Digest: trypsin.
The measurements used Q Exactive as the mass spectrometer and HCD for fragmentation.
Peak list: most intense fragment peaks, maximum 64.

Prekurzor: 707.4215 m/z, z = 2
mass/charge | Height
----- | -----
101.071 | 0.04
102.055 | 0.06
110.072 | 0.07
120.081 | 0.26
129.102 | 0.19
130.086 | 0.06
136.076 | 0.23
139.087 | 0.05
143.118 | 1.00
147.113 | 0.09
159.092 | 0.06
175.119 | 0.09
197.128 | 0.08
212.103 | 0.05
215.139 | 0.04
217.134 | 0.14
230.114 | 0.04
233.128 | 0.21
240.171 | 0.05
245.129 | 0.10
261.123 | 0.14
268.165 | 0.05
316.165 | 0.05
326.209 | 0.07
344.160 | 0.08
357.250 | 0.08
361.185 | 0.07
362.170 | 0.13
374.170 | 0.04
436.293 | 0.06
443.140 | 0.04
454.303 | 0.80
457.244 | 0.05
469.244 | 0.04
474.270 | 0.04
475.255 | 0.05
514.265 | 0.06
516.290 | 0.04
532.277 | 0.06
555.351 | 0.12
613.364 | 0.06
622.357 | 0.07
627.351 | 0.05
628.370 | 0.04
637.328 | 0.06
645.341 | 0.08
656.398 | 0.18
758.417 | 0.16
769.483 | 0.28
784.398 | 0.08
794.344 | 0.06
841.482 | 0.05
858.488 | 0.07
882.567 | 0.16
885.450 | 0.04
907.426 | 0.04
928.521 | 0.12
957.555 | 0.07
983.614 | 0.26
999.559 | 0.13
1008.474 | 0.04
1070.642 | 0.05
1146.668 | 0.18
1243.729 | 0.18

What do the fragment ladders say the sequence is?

The neutral mass calculated from the precursor m/z 707.4215 and charge 2+ is 1412.828 Da.

The y series is read from the C-terminus and starts from water plus a proton (19.018):
y1 147.113: +128.095 = K
y3 357.250: +210.137 = a gap, perhaps L/I + P
y4 454.303: +97.053 = P
y5 555.351: +101.048 = T
y6 656.398: +101.047 = T
y7 769.483: +113.085 = L/I
y8 882.567: +113.084 = L/I
y9 983.614: +101.047 = T
y10 1146.668: +163.054 = Y
y11 1243.729: +97.061 = P
Intact peptide (MH+) less the final y ion: 170.11 = L/I with the terminal +57.02

b series from the N-terminal end, starting value H+ (1.007):
b ion 268.165: +267.158 = an unresolved gap
b ion 532.277: +264.112 = a gap, perhaps T + Y

Together the steps give (+57.02)-LPYTLLTTP(210.137 Da)K, with each open stretch written as its mass. I and L are not distinguished.

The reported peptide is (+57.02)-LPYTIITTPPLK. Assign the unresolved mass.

Gap 210.137 -> PL (210.137)
The whole peptide comes to 1412.828 Da, against 1412.828 measured.

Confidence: fairly high
Fragment annotation:
- 129.102: y1-H2O
- 130.086: y1-NH3
- 136.076: Y immonium
- 143.118: a1
- 147.113: y1
- 197.128: int. TI-H2O
- 215.139: int. TI
- 233.128: int. PY-CO
- 240.171: a2
- 261.123: int. PY
- 268.165: b2
- 344.160: int. PYT-H2O
- 357.250: y3
- 362.170: int. PYT
- 436.293: y4-H2O
- 454.303: y4
- 475.255: int. PYTI
- 514.265: b4-H2O
- 532.277: b4
- 555.351: y5
- 613.364: y11-H2O++
- 627.351: b5-H2O
- 656.398: y6
- 769.483: y7
- 841.482: b7-H2O
- 882.567: y8
- 983.614: y9
- 1146.668: y10
- 1243.729: y11